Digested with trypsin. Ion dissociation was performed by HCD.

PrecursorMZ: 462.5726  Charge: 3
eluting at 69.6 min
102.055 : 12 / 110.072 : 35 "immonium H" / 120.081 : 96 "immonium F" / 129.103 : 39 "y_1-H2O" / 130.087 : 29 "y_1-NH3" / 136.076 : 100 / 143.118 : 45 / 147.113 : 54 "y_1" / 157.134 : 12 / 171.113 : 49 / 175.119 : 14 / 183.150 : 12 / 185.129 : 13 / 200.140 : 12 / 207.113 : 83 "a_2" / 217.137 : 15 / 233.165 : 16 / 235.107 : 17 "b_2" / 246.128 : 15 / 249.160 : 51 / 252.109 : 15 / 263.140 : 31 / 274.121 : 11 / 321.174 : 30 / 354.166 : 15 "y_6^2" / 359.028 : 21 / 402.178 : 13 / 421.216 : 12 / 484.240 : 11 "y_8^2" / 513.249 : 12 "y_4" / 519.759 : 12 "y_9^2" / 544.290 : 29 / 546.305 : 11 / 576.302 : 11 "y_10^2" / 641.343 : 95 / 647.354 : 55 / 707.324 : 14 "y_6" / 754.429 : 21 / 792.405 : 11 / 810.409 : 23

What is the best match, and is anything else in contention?
SFLALFHGNHDK
Conf.: confident

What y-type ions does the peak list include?
y1, y4, y6, y8, y9 and y10.